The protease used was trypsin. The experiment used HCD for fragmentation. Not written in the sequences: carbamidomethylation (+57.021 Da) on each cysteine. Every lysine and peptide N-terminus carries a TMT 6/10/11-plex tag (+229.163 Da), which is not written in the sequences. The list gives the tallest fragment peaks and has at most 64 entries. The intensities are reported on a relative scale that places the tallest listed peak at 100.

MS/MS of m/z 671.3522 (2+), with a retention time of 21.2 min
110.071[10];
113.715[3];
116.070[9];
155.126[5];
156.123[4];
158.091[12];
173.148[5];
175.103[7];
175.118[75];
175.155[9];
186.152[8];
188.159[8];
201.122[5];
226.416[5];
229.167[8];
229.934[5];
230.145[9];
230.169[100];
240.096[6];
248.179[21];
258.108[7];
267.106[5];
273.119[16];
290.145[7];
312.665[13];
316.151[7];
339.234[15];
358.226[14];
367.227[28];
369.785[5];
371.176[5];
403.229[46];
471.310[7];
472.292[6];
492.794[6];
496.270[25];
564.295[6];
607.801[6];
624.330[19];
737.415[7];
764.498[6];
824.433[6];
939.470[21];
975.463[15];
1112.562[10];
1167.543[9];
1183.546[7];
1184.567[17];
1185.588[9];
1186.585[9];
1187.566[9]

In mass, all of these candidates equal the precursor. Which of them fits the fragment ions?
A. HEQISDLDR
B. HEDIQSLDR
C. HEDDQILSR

Candidate A. Matched b and y ions stand at 10 for A, 7 for B and 4 for C.

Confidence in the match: high
Peak annotations: imm. H (110.071), y1-NH3 (158.091), y1 (175.118), int(IS) (201.122), intact tag (230.169), int(EQ-H2O) (240.096), int(EQ) (258.108), y2-NH3 (273.119), y2 (290.145), int(ISD) (316.151), a1 (339.234), b1 (367.227), y3 (403.229), b2 (496.270), b3 (624.330), b4 (737.415), b5 (824.433), b6 (939.470), y8 (975.463)